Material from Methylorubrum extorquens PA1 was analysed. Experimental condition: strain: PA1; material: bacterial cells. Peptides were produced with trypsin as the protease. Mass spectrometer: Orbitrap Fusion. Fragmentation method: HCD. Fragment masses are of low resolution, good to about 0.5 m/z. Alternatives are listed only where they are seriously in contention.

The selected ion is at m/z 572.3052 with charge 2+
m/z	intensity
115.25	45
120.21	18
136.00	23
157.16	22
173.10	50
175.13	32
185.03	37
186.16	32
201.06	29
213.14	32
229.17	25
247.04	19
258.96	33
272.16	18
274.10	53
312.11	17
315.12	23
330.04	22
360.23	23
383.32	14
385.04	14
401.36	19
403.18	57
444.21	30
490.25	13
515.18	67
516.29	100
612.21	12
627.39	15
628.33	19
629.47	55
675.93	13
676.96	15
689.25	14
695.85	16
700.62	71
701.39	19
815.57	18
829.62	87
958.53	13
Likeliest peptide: (carb)-AAEEALLEVR
Chance of being right: 0.90
Chemical formula: C48H82N14O18
Theoretical neutral mass: 1142.5932 Da
Precursor mass error: +2.4 ppm
Share of listed intensity explained: 55%
Bond coverage: 9 of 9
Source protein: Urease accessory protein UreE (ureE, A0A1S1P7K5)
Precursor neutral mass: 1142.596 Da
Stretches of unproven order: none
Fragment matches:
115.25	45	b1
120.21	18	unknown
136.00	23	unknown
157.16	22	y1-H2O
173.10	50	unknown
175.13	32	y1
185.03	37	unknown
186.16	32	unknown
201.06	29	unknown
213.14	32	unknown
229.17	25	unknown
247.04	19	unknown
258.96	33	unknown
272.16	18	unknown
274.10	53	y2
312.11	17	unknown
315.12	23	b3
330.04	22	unknown
360.23	23	unknown
383.32	14	unknown
385.04	14	unknown
401.36	19	unknown
403.18	57	y3
444.21	30	b4
490.25	13	unknown
515.18	67	b5
516.29	100	y4
612.21	12	unknown
627.39	15	unknown
628.33	19	b6
629.47	55	y5
675.93	13	unknown
676.96	15	unknown
689.25	14	unknown
695.85	16	unknown
700.62	71	y6
701.39	19	unknown
815.57	18	unknown
829.62	87	y7
958.53	13	y8